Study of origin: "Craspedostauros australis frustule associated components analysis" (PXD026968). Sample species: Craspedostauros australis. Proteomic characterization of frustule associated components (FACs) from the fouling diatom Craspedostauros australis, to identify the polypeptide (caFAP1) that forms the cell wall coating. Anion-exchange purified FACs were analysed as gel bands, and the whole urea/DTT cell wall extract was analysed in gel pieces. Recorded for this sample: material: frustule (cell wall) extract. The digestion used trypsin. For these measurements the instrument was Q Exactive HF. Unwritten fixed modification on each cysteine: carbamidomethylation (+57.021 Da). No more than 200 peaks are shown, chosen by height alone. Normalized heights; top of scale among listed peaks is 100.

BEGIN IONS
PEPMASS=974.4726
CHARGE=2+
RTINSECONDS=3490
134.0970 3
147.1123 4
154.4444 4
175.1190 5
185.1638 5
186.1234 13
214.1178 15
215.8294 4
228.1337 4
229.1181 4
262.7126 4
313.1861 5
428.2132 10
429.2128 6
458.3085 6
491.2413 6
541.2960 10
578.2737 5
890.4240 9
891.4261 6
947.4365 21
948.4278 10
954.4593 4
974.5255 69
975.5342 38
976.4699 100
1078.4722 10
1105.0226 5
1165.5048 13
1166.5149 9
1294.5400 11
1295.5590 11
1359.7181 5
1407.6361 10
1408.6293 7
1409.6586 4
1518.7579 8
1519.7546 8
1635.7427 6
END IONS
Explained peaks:
147.1123	y1
491.2413	y5
578.2737	y6
890.4240	y9
947.4365	y10
1078.4722	y11
1165.5048	y12
1294.5400	y13
1407.6361	y14
1635.7427	y16
214.1178	b2
313.1861	b3
428.2132	b4
541.2960	b5
186.1234	a2
229.1181	internal DI
429.2128	b4 isotope
891.4261	y9 isotope
1166.5149	y12 isotope
1408.6293	y14 isotope
Assignment: NVVDILESMGPNTSGTDAK (99%)
Modified residues: none
Monoisotopic mass: 1946.9255 Da
Mass error: +2.6 ppm
Share of listed intensity explained: 38%
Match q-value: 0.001
Species: Craspedostauros australis
Residues whose order the peaks leave open: N1-V2, P11-T13, G15-A18